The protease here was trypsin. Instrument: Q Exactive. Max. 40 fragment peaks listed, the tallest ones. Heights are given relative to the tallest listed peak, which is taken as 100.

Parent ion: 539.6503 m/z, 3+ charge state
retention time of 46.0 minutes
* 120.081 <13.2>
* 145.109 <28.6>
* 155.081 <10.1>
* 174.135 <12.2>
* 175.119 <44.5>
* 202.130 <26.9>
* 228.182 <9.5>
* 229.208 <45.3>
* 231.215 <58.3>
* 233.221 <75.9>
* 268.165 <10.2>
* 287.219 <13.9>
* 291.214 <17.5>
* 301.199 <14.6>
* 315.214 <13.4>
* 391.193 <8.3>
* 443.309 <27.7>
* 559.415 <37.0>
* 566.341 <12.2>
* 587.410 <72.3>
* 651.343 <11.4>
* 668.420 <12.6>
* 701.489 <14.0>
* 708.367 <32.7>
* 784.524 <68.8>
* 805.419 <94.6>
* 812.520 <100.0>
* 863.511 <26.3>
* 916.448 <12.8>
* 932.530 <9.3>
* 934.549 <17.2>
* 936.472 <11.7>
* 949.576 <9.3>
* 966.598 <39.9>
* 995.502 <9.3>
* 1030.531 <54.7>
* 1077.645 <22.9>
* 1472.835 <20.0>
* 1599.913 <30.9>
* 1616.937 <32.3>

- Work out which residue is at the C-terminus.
  R (arginine).

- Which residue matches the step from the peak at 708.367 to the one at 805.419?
  The step is 97.052; proline (P) has residue mass 97.053 and matches it.

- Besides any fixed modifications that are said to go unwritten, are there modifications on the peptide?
  Yes. Modification(s): an iTRAQ 4-plex tag on the N-terminus and an iTRAQ 4-plex tag on K3.

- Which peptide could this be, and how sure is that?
  1. (itraq4)-GIK(itraq4)PQPGIFTDR - very strong, 99%

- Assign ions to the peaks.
  - imm F, 120.081
- tag ion, 145.109
- internal-PG, 155.081
- a1, 174.135
- y1, 175.119
- b1, 202.130
- internal-PGI, 268.165
- a2, 287.219
- b2, 315.214
- y3, 391.193
- a3, 559.415
- b3, 587.410
- y5, 651.343
- y6, 708.367
- a5, 784.524
- y7, 805.419
- b5, 812.520
- y8-NH3, 916.448
- b7-NH3, 949.576
- b7, 966.598
- y9, 1030.531
- parent, 1616.937

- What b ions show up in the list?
  b1, b2, b3, b5 and b7.

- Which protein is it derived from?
  TraC (D5K9F4), residues 765 to 776 (shared; other genes: 1).

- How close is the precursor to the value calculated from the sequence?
  The error is +0.1 ppm, given a calculated m/z of 539.6503.

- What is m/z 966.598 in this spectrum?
  m/z 966.598: b7, the first 7 residues (GIKPQPG), charge 1+.